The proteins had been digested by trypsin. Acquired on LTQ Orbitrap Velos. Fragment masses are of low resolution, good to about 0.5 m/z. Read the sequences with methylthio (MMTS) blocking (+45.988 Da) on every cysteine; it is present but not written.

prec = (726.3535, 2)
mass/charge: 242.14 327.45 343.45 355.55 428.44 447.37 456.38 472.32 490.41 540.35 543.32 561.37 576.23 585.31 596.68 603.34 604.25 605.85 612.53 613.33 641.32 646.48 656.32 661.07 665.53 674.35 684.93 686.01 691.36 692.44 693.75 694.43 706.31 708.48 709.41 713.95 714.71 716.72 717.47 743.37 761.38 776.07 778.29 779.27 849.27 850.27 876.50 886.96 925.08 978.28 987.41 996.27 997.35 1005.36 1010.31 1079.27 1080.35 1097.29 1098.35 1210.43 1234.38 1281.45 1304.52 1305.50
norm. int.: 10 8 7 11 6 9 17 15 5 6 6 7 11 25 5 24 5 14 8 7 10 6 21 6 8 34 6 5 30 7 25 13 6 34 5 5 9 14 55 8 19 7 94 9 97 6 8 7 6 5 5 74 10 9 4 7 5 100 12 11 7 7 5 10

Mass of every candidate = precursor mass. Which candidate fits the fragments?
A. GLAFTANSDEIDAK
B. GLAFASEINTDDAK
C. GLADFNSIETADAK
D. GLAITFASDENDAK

D: GLAITFASDENDAK.

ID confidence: confident, 99%
Peak assignments:
447.37,y4
576.23,y5
691.36,y6
778.29,y7
849.27,y8
996.27,y9
1097.29,y10
1210.43,y11
605.85,y11++
1281.45,y12
641.32,y12++
242.14,b3
456.38,b5
603.34,b6
674.35,b7
761.38,b8
876.50,b9
1005.36,b10
1234.38,b12
1305.50,b13
978.28,y9-H2O
585.31,b6-H2O
656.32,b7-H2O
743.37,b8-H2O
987.41,b10-H2O
428.44,a5
717.47,parent-H2O++
604.25,b6 isotope
692.44,y6 isotope
779.27,y7 isotope
850.27,y8 isotope
997.35,y9 isotope
1098.35,y10 isotope